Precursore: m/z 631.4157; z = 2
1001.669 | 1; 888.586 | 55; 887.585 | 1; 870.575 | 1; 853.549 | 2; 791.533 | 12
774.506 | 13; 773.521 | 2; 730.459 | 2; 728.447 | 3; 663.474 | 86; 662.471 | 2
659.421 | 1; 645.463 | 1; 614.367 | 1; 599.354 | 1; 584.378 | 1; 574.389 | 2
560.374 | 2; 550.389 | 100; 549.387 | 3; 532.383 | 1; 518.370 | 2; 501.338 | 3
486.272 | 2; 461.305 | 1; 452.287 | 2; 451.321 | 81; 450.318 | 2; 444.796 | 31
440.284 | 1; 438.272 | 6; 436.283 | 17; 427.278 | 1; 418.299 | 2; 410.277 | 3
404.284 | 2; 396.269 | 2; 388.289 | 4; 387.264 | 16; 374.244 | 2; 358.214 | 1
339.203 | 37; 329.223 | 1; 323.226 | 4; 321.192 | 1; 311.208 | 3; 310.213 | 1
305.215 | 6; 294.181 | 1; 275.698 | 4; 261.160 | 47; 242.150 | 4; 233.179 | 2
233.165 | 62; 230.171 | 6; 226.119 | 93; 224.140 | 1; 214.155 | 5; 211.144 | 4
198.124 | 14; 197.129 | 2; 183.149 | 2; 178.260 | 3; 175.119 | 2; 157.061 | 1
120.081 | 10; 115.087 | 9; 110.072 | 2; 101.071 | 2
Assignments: [(451.321, "y1"), (550.389, "y2"), (663.474, "y3"), (791.533, "y4"), (396.269, "y4^2"), (888.586, "y5"), (444.796, "y5^2"), (1001.669, "y6"), (501.338, "y6^2"), (261.160, "b2"), (374.244, "b3"), (599.354, "b5"), (645.463, "y3-H2O"), (773.521, "y4-H2O"), (774.506, "y4-NH3"), (436.283, "y5-NH3^2"), (233.165, "a2"), (183.149, "int IP-CO"), (198.124, "int PQ-CO"), (211.144, "int IP"), (214.155, "int QI-CO"), (226.119, "int PQ"), (242.150, "int QI"), (339.203, "int IPQ"), (438.272, "int PQIV"), (452.287, "int IIPQ"), (101.071, "imm(Q)"), (120.081, "imm(F)"), (305.215, "tag ion")]
Match: FIIPQIVK(tmtpro)
How sure: very strong
PTMs: a TMTpro tag on K8 | Chemical formula: C56[13C]7H105N11[15N]2O13 | Theoretical neutral mass: 1260.8130 Da | Matched intensity: 87% | Cleavages seen: 6 of 7 | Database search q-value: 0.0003 | Protein match: L-lactate dehydrogenase B chain (Ldhb, P16125) | Measured neutral mass: 1260.817 Da | Order not shown by the fragments: F1-I2

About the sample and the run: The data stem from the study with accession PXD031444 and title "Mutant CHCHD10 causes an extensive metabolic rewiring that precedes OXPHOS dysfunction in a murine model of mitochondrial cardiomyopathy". Sample species: Mus musculus. Recorded for this sample: material: heart. Protease for the digest: trypsin. Recorded with HCD fragmentation (instrument: Orbitrap Fusion Lumos).